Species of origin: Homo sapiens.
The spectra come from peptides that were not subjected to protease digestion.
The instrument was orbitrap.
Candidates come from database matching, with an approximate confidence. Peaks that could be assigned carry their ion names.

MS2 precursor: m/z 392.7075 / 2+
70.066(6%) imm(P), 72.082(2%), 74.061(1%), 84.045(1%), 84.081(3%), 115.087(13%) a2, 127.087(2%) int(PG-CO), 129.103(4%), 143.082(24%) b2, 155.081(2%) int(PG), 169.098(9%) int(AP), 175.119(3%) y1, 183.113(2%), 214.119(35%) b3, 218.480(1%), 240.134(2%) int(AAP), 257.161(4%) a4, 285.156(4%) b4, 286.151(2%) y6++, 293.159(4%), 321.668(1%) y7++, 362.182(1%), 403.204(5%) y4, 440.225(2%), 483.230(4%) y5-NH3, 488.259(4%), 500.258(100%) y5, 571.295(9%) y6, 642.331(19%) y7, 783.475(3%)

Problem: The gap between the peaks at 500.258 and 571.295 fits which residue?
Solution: The residue matching the gap of 71.037 is alanine (A), residue mass 71.037.

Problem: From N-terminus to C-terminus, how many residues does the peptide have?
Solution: Residues: 9.

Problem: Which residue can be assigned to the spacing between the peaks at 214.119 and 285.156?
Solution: Here the gap is 71.037, a match for alanine (A) with its residue mass of 71.037.

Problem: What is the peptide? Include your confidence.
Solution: AAAAPGNGR (99%)

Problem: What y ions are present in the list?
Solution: y1, y4, y5, y6 and y7.

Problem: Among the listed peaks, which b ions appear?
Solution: b2, b3 and b4.

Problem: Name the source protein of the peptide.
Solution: Putative divalent cation/proton antiporter TMEM165 (TMEM165, Q9HC07), residues 2 to 10.